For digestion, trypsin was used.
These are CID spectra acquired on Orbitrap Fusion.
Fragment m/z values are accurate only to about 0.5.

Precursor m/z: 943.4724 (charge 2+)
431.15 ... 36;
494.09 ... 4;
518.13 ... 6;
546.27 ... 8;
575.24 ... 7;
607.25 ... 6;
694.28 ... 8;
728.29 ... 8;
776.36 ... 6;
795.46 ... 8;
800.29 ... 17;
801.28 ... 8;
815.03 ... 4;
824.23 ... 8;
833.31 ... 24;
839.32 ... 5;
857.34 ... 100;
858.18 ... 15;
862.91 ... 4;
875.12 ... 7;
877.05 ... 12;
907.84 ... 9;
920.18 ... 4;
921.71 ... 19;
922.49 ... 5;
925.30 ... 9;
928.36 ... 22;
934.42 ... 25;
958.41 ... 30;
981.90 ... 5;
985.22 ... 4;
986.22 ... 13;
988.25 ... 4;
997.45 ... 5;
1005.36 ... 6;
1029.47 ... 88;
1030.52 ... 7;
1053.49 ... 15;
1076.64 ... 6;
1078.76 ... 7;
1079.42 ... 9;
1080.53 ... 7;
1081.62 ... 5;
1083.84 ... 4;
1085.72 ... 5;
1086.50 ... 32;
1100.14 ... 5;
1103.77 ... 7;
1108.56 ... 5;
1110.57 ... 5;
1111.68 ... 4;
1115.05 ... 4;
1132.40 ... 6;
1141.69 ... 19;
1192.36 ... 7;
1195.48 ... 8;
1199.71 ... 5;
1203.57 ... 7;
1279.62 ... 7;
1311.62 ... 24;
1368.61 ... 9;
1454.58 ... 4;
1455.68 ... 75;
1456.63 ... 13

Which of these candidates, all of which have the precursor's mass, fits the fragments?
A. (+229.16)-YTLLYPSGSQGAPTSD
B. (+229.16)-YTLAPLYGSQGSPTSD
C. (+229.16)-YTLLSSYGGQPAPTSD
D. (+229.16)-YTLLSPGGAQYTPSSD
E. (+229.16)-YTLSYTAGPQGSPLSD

(+229.16)-YTLSYTAGPQGSPLSD, option E.

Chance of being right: 99%
Peak identities: {"y4": 431.15, "y5": 518.13, "y6": 575.24, "y8": 800.29, "y10": 928.36, "y13": 1279.62, "b2": 494.09, "b3": 607.25, "b4": 694.28, "b6": 958.41, "b8": 1086.50, "b10": 1311.62, "b11": 1368.61, "b12": 1455.68, "y9 or b5": 857.34, "y11 or b7": 1029.47, "prec-H2O²⁺": 934.42, "y8 13C": 801.28, "b12 13C": 1456.63}